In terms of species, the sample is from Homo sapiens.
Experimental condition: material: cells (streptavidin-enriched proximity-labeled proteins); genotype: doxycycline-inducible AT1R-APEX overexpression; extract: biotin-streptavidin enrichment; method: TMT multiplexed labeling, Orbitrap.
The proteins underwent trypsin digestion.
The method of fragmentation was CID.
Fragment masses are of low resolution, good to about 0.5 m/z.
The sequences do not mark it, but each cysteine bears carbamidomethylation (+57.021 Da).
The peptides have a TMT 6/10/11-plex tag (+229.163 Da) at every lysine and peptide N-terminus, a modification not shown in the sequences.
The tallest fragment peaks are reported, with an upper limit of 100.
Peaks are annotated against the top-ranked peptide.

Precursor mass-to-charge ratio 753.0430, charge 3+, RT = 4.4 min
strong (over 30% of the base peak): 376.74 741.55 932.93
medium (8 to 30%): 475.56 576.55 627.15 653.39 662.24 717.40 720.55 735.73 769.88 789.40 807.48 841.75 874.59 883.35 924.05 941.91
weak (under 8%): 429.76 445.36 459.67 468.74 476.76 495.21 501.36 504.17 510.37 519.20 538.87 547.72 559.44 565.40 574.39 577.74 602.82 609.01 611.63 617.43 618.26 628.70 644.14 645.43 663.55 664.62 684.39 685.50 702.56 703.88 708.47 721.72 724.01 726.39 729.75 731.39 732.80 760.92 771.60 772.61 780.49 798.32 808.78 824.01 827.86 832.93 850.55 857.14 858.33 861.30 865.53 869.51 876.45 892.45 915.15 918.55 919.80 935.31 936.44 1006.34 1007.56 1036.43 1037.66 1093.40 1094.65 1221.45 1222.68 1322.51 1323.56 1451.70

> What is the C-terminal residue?
Lysine [K].

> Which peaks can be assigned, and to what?
y(1)+ +K 376.74
y(2)+ +V 475.56
y(3)+ +T 576.55
y(4)+ +S 663.55
y(5)+ +G 720.55
y(6)+ +S 807.48
y(12)++ 735.73
b(3)+ +SGA 445.36
b(4)+ +N 559.44
b(6)+ +GD 731.39
b(11)++ 611.63
b(12)++ +T 662.24
b(16)++ 841.75
b(18)++ +TV 941.91
y(5)-H2O+ 702.56
b(17)-H2O++ 883.35
y(3)+ M+1 577.74
y(5)+ M+1 721.72

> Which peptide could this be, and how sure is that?
SGANGDGSMSQTQSGSTVK 0.99

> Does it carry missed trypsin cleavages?
Missed sites: 0.

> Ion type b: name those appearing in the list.
b3, b4, b6, b11, b12, b16 and b18.